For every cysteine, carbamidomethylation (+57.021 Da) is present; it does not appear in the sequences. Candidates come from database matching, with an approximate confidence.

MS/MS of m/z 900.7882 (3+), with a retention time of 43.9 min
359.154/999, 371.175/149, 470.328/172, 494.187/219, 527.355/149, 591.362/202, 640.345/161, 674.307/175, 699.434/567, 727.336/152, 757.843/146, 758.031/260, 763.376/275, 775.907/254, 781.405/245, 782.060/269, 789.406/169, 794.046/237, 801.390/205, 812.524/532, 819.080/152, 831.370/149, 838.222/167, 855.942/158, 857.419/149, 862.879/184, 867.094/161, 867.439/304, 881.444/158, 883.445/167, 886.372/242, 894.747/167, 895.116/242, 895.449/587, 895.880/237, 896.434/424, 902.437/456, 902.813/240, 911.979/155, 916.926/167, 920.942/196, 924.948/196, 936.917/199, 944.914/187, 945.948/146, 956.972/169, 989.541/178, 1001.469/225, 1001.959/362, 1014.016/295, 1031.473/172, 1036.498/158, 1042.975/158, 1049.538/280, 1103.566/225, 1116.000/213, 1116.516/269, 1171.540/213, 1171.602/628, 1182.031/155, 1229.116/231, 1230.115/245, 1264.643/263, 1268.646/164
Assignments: b4 = 359.154, y22 2+ = 1171.602, p-NH3 3+ M+1 = 895.449, y7 = 699.434, y8 = 812.524, y19 2+ = 1014.016, y20 2+ = 1049.538, y24 2+ = 1264.643, b17-H2O 2+ = 886.372, p-NH3 3+ = 895.116, y23 2+ = 1229.116, b19 2+ = 1001.469, b22 2+ = 1116.000, b18 2+ = 944.914, b7 = 674.307, y4 = 470.328, b25-H2O 2+ = 1268.646, b20-H2O 2+ = 1042.975, y5 = 527.355
Likeliest peptide: TAADPFASADNHDSLFEVLTAGPIIK [0.90]
Modified residues: none | Calculated mass: 2699.3443 Da | Intensity explained: 40% | Bond coverage: 9 of 25 | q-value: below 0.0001 | Observed mass: 2699.343 Da | Residues whose order the peaks leave open: T1-A2, P5-F6, S8-V18, T20-A21, P23-K26

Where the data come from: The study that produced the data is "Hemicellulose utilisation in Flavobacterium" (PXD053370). The sample originates from Flavobacterium sp. F52. Sample details: strain: DSM2064 (UW101); material: whole cells; medium: minimal A medium with glucose. Digested with trypsin. Analysis was carried out on Orbitrap Fusion.